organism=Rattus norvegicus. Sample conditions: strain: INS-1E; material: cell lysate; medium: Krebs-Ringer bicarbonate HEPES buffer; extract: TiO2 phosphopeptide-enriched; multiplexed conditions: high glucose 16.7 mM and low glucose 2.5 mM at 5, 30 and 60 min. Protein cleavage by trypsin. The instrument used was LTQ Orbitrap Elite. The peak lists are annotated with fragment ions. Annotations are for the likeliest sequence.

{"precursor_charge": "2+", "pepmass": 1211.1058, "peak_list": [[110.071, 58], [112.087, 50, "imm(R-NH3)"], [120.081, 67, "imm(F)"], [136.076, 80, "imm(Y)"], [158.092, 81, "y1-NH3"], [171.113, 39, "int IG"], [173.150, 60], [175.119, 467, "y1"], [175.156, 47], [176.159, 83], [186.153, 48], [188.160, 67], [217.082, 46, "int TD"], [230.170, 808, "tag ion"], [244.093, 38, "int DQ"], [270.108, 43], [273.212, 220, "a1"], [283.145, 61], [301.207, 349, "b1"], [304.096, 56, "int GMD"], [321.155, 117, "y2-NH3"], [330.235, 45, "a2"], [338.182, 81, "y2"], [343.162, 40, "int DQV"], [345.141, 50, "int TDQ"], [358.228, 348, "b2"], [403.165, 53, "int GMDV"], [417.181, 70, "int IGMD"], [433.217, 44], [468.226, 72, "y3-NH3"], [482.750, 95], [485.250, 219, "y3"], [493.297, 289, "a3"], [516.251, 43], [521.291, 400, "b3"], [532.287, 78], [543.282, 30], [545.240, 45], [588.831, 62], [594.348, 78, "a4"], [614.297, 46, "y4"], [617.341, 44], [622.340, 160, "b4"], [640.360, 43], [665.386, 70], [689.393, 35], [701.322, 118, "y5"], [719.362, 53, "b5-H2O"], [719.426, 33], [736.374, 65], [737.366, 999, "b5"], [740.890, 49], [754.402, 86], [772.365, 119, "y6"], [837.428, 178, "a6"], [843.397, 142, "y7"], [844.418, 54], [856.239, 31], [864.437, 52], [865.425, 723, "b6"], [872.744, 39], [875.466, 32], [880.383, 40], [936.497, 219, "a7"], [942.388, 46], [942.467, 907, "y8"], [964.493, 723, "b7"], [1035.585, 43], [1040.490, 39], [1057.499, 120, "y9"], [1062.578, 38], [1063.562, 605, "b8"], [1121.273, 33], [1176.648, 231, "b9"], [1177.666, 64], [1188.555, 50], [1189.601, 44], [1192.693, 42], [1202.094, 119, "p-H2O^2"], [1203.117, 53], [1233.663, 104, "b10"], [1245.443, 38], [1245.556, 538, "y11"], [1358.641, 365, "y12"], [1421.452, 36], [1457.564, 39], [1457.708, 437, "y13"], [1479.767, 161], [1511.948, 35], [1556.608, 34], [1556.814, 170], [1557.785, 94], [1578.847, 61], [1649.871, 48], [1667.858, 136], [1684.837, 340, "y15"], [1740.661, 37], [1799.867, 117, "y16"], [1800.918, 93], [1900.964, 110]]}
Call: (+229.16)-AGYTDQVVIGMDVAASEFYR (confidence 99%)
Modifications: a TMT 6/10/11-plex tag on the N-terminus
Explained intensity: 79%
Bonds covered: 19 of 19
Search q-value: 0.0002
Neutral mass: 2420.197 Da
Residues whose order the peaks leave open: none